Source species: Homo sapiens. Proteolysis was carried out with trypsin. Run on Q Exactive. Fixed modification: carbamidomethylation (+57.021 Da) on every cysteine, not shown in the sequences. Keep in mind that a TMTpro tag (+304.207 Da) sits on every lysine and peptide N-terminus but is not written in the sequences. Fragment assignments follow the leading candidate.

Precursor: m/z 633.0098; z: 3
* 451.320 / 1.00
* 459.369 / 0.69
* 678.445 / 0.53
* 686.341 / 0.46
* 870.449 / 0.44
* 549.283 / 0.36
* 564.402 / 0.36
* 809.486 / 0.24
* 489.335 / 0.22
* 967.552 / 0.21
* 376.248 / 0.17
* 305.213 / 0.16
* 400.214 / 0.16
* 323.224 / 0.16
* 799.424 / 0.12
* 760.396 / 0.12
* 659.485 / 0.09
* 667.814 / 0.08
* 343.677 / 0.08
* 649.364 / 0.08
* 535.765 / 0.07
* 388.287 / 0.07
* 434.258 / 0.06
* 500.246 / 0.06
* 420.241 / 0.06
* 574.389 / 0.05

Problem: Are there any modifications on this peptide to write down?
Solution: No, there is none to report.

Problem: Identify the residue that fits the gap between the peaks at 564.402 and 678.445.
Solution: A residue mass of 114.043, that of asparagine (N), matches the observed gap of 114.043.

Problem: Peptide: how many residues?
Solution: It contains 11 residues.

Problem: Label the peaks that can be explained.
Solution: 451.32: y(1) +K; 564.40: y(2) +I; 678.45: y(3) +N; 809.49: y(4) +M; 967.55: y(6) +SA; 434.26: b(1) +E; 549.28: b(2) +D; 686.34: b(3) +H; 343.68: b(3) 2+; 799.42: b(4) +L; 400.21: b(4) 2+; 500.25: b(6)-H2O 2+; 535.77: b(7)-H2O 2+; 305.21: whole tag

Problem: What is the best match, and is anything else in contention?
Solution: EDHLMSAMNIK (secure)

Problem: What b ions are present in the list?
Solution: b1, b2, b3 and b4.

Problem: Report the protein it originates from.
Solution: Polyhomeotic-like protein 2 (PHC2, Q8IXK0), residues 831 to 841 (shared; other genes: 1).

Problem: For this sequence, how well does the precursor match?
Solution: The m/z should be 633.0104 in theory, so the error is -1.0 ppm.